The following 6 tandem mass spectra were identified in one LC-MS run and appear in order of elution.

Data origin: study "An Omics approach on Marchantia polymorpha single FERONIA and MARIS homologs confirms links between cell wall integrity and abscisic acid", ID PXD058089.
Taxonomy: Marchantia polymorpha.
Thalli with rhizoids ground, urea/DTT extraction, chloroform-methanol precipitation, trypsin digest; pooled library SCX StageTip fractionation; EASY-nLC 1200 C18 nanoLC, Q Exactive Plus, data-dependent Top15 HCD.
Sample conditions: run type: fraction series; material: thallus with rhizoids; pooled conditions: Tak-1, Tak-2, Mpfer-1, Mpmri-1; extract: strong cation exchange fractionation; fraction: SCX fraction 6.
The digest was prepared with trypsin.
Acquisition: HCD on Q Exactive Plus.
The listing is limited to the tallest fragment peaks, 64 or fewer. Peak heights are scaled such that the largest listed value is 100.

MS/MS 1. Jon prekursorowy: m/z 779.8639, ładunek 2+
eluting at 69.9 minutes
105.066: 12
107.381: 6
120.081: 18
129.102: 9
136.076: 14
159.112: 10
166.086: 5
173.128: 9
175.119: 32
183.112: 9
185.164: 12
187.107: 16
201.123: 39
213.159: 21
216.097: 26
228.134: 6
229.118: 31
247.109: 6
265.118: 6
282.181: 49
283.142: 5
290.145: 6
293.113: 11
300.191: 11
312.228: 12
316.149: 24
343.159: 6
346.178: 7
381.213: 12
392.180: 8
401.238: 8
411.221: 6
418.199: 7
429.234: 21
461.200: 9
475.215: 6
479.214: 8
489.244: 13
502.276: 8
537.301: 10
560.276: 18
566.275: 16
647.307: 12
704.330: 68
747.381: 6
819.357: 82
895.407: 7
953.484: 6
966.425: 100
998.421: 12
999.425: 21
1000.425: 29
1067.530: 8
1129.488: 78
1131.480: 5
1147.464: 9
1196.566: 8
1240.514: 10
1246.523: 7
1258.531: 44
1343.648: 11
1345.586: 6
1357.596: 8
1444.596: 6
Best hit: LSVEYFDGSAAQDR at M+1 [0.99]
Molecular formula: C67H100N18O25 | Matched intensity: 72% | Source protein: Uncharacterized protein (Mp_5g00410, A0AAF6BDF8) | Order not shown by the fragments: L1-S2
Fragment annotation:
105.066: 12 <n/a>
107.381: 6 <n/a>
120.081: 18 <imm(F)>
129.102: 9 <n/a>
136.076: 14 <imm(Y)>
159.112: 10 <internal-SV-CO>
166.086: 5 <n/a>
173.128: 9 <a2>
175.119: 32 <y1>
183.112: 9 <b2-H2O>
185.164: 12 <n/a>
187.107: 16 <internal-SV>
201.123: 39 <b2>
213.159: 21 <n/a>
216.097: 26 <internal-GSA>
228.134: 6 <n/a>
229.118: 31 <internal-VE>
247.109: 6 <n/a>
265.118: 6 <internal-EY-CO>
282.181: 49 <b3-H2O>
283.142: 5 <n/a>
290.145: 6 <y2>
293.113: 11 <internal-EY>
300.191: 11 <b3>
312.228: 12 <n/a>
316.149: 24 <internal-SVE>
343.159: 6 <n/a>
346.178: 7 <n/a>
381.213: 12 <n/a>
392.180: 8 <internal-VEY>
401.238: 8 <a4>
411.221: 6 <b4-H2O>
418.199: 7 <y3>
429.234: 21 <b4>
461.200: 9 <n/a>
475.215: 6 <n/a>
479.214: 8 <internal-SVEY>
489.244: 13 <y4>
502.276: 8 <n/a>
537.301: 10 <n/a>
560.276: 18 <y5>
566.275: 16 <n/a>
647.307: 12 <y6>
704.330: 68 <y7>
747.381: 6 <n/a>
819.357: 82 <y8>
895.407: 7 <n/a>
953.484: 6 <n/a>
966.425: 100 <y9>
998.421: 12 <n/a>
999.425: 21 <n/a>
1000.425: 29 <n/a>
1067.530: 8 <n/a>
1129.488: 78 <y10>
1131.480: 5 <n/a>
1147.464: 9 <n/a>
1196.566: 8 <n/a>
1240.514: 10 <y11-H2O>
1246.523: 7 <n/a>
1258.531: 44 <y11>
1343.648: 11 <n/a>
1345.586: 6 <n/a>
1357.596: 8 <y12>
1444.596: 6 <n/a>

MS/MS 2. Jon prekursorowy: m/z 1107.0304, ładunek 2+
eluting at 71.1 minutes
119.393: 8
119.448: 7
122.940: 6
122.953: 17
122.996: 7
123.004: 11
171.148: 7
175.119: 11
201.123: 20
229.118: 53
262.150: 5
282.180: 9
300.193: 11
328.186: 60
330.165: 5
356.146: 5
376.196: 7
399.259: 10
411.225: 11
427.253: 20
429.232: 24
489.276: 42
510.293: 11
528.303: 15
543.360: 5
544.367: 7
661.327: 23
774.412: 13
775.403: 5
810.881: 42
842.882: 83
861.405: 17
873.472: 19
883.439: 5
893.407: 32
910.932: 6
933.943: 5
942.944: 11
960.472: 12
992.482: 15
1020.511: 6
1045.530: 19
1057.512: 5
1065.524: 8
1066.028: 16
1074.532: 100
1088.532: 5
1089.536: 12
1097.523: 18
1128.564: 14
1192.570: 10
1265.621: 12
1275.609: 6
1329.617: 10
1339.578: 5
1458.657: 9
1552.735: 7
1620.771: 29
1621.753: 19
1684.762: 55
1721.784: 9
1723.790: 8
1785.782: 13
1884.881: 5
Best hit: VEVVTPEEHM(ox)GDVIGDLNSR at M+1 [0.99]
Molecular formula: C92H150N26O35S | Matched intensity: 82% | Source protein: Elongation factor G, chloroplastic (AXG93_4577s1040, A0A176W5Y1) | Order not shown by the fragments: V1-E2, P6-E7, G11-D12, G15-D16
Fragment annotation:
119.393: 8 <n/a>
119.448: 7 <n/a>
122.940: 6 <n/a>
122.953: 17 <n/a>
122.996: 7 <n/a>
123.004: 11 <n/a>
171.148: 7 <n/a>
175.119: 11 <y1>
201.123: 20 <a2>
229.118: 53 <b2>
262.150: 5 <y2>
282.180: 9 <n/a>
300.193: 11 <a3>
328.186: 60 <b3>
330.165: 5 <n/a>
356.146: 5 <internal-PEE>
376.196: 7 <y3>
399.259: 10 <a4>
411.225: 11 <n/a>
427.253: 20 <b4>
429.232: 24 <internal-EVVT>
489.276: 42 <y4>
510.293: 11 <b5-H2O>
528.303: 15 <b5>
543.360: 5 <n/a>
544.367: 7 <n/a>
661.327: 23 <y6>
774.412: 13 <y7>
775.403: 5 <n/a>
810.881: 42 <y15-CH4SO 2+>
842.882: 83 <y15 2+>
861.405: 17 <y16-CH4SO 2+>
873.472: 19 <y8>
883.439: 5 <b8>
893.407: 32 <y16 2+>
910.932: 6 <n/a>
933.943: 5 <y17-H2O 2+>
942.944: 11 <y17 2+>
960.472: 12 <y18-CH4SO 2+>
992.482: 15 <y18 2+>
1020.511: 6 <b9>
1045.530: 19 <y10>
1057.512: 5 <n/a>
1065.524: 8 <n/a>
1066.028: 16 <n/a>
1074.532: 100 <precursor-CH4SO 2+>
1088.532: 5 <n/a>
1089.536: 12 <n/a>
1097.523: 18 <precursor-H2O 2+>
1128.564: 14 <y11-CH4SO>
1192.570: 10 <y11>
1265.621: 12 <y12-CH4SO>
1275.609: 6 <n/a>
1329.617: 10 <y12>
1339.578: 5 <b12>
1458.657: 9 <y13>
1552.735: 7 <n/a>
1620.771: 29 <y15-CH4SO>
1621.753: 19 <n/a>
1684.762: 55 <y15>
1721.784: 9 <n/a>
1723.790: 8 <b16>
1785.782: 13 <y16>
1884.881: 5 <y17>

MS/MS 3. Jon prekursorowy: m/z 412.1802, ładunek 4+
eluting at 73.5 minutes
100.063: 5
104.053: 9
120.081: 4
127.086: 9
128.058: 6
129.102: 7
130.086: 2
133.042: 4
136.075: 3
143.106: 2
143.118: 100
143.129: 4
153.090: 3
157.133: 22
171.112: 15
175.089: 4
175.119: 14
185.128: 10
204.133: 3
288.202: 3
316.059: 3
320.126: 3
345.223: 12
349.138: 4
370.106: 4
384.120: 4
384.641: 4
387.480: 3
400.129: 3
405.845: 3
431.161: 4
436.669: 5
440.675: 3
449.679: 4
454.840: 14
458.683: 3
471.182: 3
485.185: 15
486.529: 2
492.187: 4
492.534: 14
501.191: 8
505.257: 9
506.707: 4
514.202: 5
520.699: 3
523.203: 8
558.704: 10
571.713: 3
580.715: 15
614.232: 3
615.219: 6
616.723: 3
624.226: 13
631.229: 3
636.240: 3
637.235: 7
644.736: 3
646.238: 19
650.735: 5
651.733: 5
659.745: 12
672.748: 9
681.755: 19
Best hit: GILAMDESNATC(cam)GLR with a calcium ion in place of two protons (+37.947 Da); the site is not settled [0.90]
Source protein: Fructose-bisphosphate aldolase (AXG93_4542s1060, A0A176W271)
Fragment annotation:
100.063: 5 <n/a>
104.053: 9 <imm(M)>
120.081: 4 <n/a>
127.086: 9 <n/a>
128.058: 6 <n/a>
129.102: 7 <n/a>
130.086: 2 <n/a>
133.042: 4 <imm(C(cam))>
136.075: 3 <n/a>
143.106: 2 <n/a>
143.118: 100 <a2>
143.129: 4 <n/a>
153.090: 3 <n/a>
157.133: 22 <internal-LA-CO>
171.112: 15 <b2>
175.089: 4 <n/a>
175.119: 14 <y1>
185.128: 10 <internal-LA>
204.133: 3 <n/a>
288.202: 3 <y2>
316.059: 3 <n/a>
320.126: 3 <n/a>
345.223: 12 <y3>
349.138: 4 <n/a>
370.106: 4 <n/a>
384.120: 4 <n/a>
384.641: 4 <n/a>
387.480: 3 <n/a>
400.129: 3 <n/a>
405.845: 3 <n/a>
431.161: 4 <n/a>
436.669: 5 <n/a>
440.675: 3 <n/a>
449.679: 4 <n/a>
454.840: 14 <n/a>
458.683: 3 <n/a>
471.182: 3 <n/a>
485.185: 15 <n/a>
486.529: 2 <n/a>
492.187: 4 <n/a>
492.534: 14 <n/a>
501.191: 8 <n/a>
505.257: 9 <y4>
506.707: 4 <n/a>
514.202: 5 <y9-H2O 2+>
520.699: 3 <n/a>
523.203: 8 <y9 2+>
558.704: 10 <n/a>
571.713: 3 <y10-H2O 2+>
580.715: 15 <y10 2+>
614.232: 3 <n/a>
615.219: 6 <n/a>
616.723: 3 <n/a>
624.226: 13 <n/a>
631.229: 3 <n/a>
636.240: 3 <n/a>
637.235: 7 <y11-H2O 2+>
644.736: 3 <n/a>
646.238: 19 <y11 2+>
650.735: 5 <n/a>
651.733: 5 <n/a>
659.745: 12 <n/a>
672.748: 9 <y12-H2O 2+>
681.755: 19 <y12 2+>

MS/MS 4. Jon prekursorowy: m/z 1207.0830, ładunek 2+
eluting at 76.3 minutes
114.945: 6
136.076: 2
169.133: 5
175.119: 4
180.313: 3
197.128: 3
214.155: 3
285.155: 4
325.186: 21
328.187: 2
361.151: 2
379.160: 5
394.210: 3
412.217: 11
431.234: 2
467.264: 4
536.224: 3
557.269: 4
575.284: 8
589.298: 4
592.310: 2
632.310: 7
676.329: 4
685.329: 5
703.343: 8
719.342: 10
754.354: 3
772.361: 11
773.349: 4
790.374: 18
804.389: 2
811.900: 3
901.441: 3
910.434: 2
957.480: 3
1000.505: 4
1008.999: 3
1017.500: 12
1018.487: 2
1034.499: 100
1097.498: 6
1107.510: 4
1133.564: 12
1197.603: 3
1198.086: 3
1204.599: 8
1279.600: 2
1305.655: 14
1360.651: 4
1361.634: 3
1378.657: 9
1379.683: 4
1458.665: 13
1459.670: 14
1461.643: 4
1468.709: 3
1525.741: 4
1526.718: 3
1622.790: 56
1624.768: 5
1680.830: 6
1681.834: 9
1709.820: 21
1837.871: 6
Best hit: YAGSPVQSPGYTAVPFASGGSANAR at M+1 [0.99]
Molecular formula: C106H158N30O35 | Matched intensity: 83% | Order not shown by the fragments: Y1-S4, P5-V6, P15-F16, G20-S21, A22-A24
Fragment annotation:
114.945: 6 <n/a>
136.076: 2 <imm(Y)>
169.133: 5 <internal-PV-CO>
175.119: 4 <y1>
180.313: 3 <n/a>
197.128: 3 <internal-PV>
214.155: 3 <n/a>
285.155: 4 <n/a>
325.186: 21 <internal-PVQ>
328.187: 2 <n/a>
361.151: 2 <b4-H2O>
379.160: 5 <b4>
394.210: 3 <n/a>
412.217: 11 <internal-SPVQ>
431.234: 2 <y4>
467.264: 4 <n/a>
536.224: 3 <n/a>
557.269: 4 <b6-H2O>
575.284: 8 <b6>
589.298: 4 <internal-PGYTAV>
592.310: 2 <n/a>
632.310: 7 <y7>
676.329: 4 <n/a>
685.329: 5 <b7-H2O>
703.343: 8 <b7>
719.342: 10 <y8>
754.354: 3 <y16-H2O 2+>
772.361: 11 <b8-H2O>
773.349: 4 <b8-NH3>
790.374: 18 <b8>
804.389: 2 <n/a>
811.900: 3 <y17 2+>
901.441: 3 <n/a>
910.434: 2 <y19-H2O 2+>
957.480: 3 <n/a>
1000.505: 4 <n/a>
1008.999: 3 <y21-NH3 2+>
1017.500: 12 <y21 2+>
1018.487: 2 <n/a>
1034.499: 100 <y11>
1097.498: 6 <n/a>
1107.510: 4 <b11>
1133.564: 12 <y12>
1197.603: 3 <n/a>
1198.086: 3 <precursor-NH3 2+>
1204.599: 8 <y13>
1279.600: 2 <b13>
1305.655: 14 <y14>
1360.651: 4 <b14-H2O>
1361.634: 3 <b14-NH3>
1378.657: 9 <b14>
1379.683: 4 <n/a>
1458.665: 13 <b15-NH3>
1459.670: 14 <b15-NH3 isotope>
1461.643: 4 <n/a>
1468.709: 3 <y15>
1525.741: 4 <y16>
1526.718: 3 <n/a>
1622.790: 56 <b16>
1624.768: 5 <n/a>
1680.830: 6 <n/a>
1681.834: 9 <n/a>
1709.820: 21 <y18>
1837.871: 6 <b19>

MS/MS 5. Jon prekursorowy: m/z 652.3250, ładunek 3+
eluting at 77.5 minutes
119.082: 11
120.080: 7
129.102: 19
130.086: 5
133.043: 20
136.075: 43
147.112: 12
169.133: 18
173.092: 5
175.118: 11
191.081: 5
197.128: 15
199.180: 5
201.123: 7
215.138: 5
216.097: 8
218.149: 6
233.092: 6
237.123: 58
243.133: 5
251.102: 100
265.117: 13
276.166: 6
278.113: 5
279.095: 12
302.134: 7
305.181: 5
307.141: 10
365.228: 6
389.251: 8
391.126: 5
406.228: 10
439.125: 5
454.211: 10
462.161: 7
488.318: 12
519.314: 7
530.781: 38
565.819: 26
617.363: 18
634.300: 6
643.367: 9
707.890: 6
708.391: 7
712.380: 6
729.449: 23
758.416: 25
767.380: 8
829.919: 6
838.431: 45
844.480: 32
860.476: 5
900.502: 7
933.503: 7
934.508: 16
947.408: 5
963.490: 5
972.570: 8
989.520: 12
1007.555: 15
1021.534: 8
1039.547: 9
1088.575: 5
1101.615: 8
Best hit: DYC(cam)TEALEKDPLLTSAK at M+1 [0.99]
Molecular formula: C84H136N20O31S | Matched intensity: 54% | Source protein: glycine--tRNA ligase (AXG93_2852s1130, A0A176WKK4) | Order not shown by the fragments: D1-Y2, A6-L7, P11-L12
Fragment annotation:
119.082: 11 <n/a>
120.080: 7 <n/a>
129.102: 19 <y1-H2O>
130.086: 5 <y1-NH3>
133.043: 20 <imm(C(cam))>
136.075: 43 <imm(Y)>
147.112: 12 <y1>
169.133: 18 <n/a>
173.092: 5 <n/a>
175.118: 11 <n/a>
191.081: 5 <n/a>
197.128: 15 <internal-LT-H2O>
199.180: 5 <n/a>
201.123: 7 <y2-NH3>
215.138: 5 <internal-LT>
216.097: 8 <n/a>
218.149: 6 <y2>
233.092: 6 <n/a>
237.123: 58 <n/a>
243.133: 5 <internal-LE>
251.102: 100 <a2>
265.117: 13 <n/a>
276.166: 6 <n/a>
278.113: 5 <n/a>
279.095: 12 <b2>
302.134: 7 <internal-TEA>
305.181: 5 <y3>
307.141: 10 <n/a>
365.228: 6 <y7 2+>
389.251: 8 <n/a>
391.126: 5 <internal-C(cam)TE>
406.228: 10 <y4>
439.125: 5 <b3>
454.211: 10 <n/a>
462.161: 7 <internal-C(cam)TEA>
488.318: 12 <n/a>
519.314: 7 <y5>
530.781: 38 <n/a>
565.819: 26 <n/a>
617.363: 18 <n/a>
634.300: 6 <n/a>
643.367: 9 <y12 2+>
707.890: 6 <y13 2+>
708.391: 7 <y13 2+ isotope>
712.380: 6 <n/a>
729.449: 23 <y7>
758.416: 25 <y14 2+>
767.380: 8 <n/a>
829.919: 6 <y15-NH3 2+>
838.431: 45 <y15 2+>
844.480: 32 <y8>
860.476: 5 <n/a>
900.502: 7 <n/a>
933.503: 7 <n/a>
934.508: 16 <n/a>
947.408: 5 <n/a>
963.490: 5 <n/a>
972.570: 8 <y9>
989.520: 12 <n/a>
1007.555: 15 <n/a>
1021.534: 8 <n/a>
1039.547: 9 <n/a>
1088.575: 5 <n/a>
1101.615: 8 <y10>

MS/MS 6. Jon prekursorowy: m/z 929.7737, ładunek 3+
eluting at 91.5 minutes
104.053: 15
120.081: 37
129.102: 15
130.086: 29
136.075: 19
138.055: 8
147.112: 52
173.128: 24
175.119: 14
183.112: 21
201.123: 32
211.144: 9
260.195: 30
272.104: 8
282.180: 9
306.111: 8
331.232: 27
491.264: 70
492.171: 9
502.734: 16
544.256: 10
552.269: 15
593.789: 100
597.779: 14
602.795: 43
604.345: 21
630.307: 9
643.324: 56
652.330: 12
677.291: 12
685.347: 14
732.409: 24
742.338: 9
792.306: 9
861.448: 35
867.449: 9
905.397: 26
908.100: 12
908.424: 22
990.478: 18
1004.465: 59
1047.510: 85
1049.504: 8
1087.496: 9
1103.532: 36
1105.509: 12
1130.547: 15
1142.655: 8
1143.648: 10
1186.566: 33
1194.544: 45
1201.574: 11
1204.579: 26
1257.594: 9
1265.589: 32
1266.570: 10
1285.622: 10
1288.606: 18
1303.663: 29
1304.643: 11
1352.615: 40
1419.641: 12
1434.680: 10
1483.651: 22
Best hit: DGFGDGKDLVVTVMSAM(ox)GEEQIC(cam)ALK at M+1 [0.99]
Molecular formula: C117H192N30O42S3 | Matched intensity: 83% | Order not shown by the fragments: D1-D5, G6-K7
Fragment annotation:
104.053: 15 <imm(M)>
120.081: 37 <imm(F)>
129.102: 15 <y1-H2O>
130.086: 29 <y1-NH3>
136.075: 19 <n/a>
138.055: 8 <n/a>
147.112: 52 <y1>
173.128: 24 <internal-VT-CO>
175.119: 14 <n/a>
183.112: 21 <internal-VT-H2O>
201.123: 32 <internal-VT>
211.144: 9 <n/a>
260.195: 30 <y2>
272.104: 8 <n/a>
282.180: 9 <n/a>
306.111: 8 <internal-SAM(ox)>
331.232: 27 <y3>
491.264: 70 <y4>
492.171: 9 <b5>
502.734: 16 <b10 2+>
544.256: 10 <n/a>
552.269: 15 <b11 2+>
593.789: 100 <b12-H2O 2+>
597.779: 14 <y10 2+>
602.795: 43 <b12 2+>
604.345: 21 <y5>
630.307: 9 <n/a>
643.324: 56 <b13-H2O 2+>
652.330: 12 <b13 2+>
677.291: 12 <b7>
685.347: 14 <n/a>
732.409: 24 <y6>
742.338: 9 <y13 2+>
792.306: 9 <b8>
861.448: 35 <y7>
867.449: 9 <n/a>
905.397: 26 <b9>
908.100: 12 <precursor-CH4SO 3+>
908.424: 22 <n/a>
990.478: 18 <y8>
1004.465: 59 <b10>
1047.510: 85 <y9>
1049.504: 8 <n/a>
1087.496: 9 <n/a>
1103.532: 36 <b11>
1105.509: 12 <n/a>
1130.547: 15 <y10-CH4SO>
1142.655: 8 <n/a>
1143.648: 10 <n/a>
1186.566: 33 <b12-H2O>
1194.544: 45 <y10>
1201.574: 11 <n/a>
1204.579: 26 <b12>
1257.594: 9 <n/a>
1265.589: 32 <y11>
1266.570: 10 <n/a>
1285.622: 10 <b13-H2O>
1288.606: 18 <n/a>
1303.663: 29 <b13>
1304.643: 11 <n/a>
1352.615: 40 <y12>
1419.641: 12 <n/a>
1434.680: 10 <b14>
1483.651: 22 <y13>